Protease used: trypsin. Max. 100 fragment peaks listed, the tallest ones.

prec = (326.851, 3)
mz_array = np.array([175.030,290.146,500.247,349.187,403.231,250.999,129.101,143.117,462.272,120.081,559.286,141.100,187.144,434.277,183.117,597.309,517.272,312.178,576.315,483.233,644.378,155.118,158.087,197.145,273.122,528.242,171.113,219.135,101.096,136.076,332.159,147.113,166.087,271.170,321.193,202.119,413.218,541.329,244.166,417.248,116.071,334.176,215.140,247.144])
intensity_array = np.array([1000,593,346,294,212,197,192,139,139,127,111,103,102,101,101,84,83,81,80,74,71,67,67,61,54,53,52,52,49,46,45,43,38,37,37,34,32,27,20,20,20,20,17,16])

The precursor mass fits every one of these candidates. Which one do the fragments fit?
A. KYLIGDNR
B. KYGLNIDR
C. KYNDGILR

It's B: KYGLNIDR. Per candidate, the matched b and y ions number 0 for A, 7 for B and 0 for C.

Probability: 98%
Fragment matches: 136.076 is imm. Y, 143.117 is int. GL-CO, 171.113 is int. GL, 202.119 is y3++, 273.122 is y2-NH3+, 290.146 is y2+, 321.193 is a3+, 332.159 is b3-NH3+, 334.176 is int. YGL, 349.187 is b3+, 403.231 is y3+, 434.277 is a4+, 462.272 is b4+, 500.247 is y4-NH3+, 517.272 is y4+, 559.286 is b5-NH3+, 576.315 is b5+